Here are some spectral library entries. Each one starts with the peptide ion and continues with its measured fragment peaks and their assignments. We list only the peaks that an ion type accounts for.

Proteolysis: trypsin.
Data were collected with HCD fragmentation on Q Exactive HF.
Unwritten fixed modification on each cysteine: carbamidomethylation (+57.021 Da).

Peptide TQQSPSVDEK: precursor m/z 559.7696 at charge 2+
```text
> 101.0715 25 (immonium Q)
> 129.1025 54 (y1-H2O)
> 130.0867 27 (y1-NH3)
> 147.1131 66 (y1)
> 212.1032 21 (b2-H2O)
> 230.1138 100 (b2)
> 258.1452 34 (y2-H2O)
> 276.1552 40 (y2)
> 341.1454 18 (b3-NH3)
> 391.1827 34 (y3)
> 399.1884 30 (internal PSVD)
> 500.2411 14 (y9-H2O^2)
> 528.2305 14 (internal PSVDE)
> 577.2860 14 (y5)
> 674.3365 100 (y6)
> 761.3686 64 (y7)
> 871.4186 24 (y8-H2O)
> 872.3976 51 (y8-NH3)
> 889.4240 29 (y8)
```
Chance of being right: 99%

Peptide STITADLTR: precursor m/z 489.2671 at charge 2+
```text
> 158.0919 5 (y1-NH3)
> 161.0921 17 (a2)
> 171.0765 12 (b2-H2O)
> 175.1188 26 (y1)
> 187.1441 14 (internal TI-CO)
> 189.0867 20 (b2)
> 197.1282 14 (internal TI-H2O)
> 215.1386 22 (internal TI)
> 259.1396 7 (y2-NH3)
> 284.1600 9 (b3-H2O)
> 288.1189 4 (internal TAD)
> 372.2237 4 (y3-NH3)
> 389.2504 27 (y3)
> 401.2029 4 (internal ITAD)
> 504.2784 14 (y4)
> 575.3151 30 (y5)
> 676.3622 100 (y6)
> 789.4462 36 (y7)
```
Chance of being right: 99%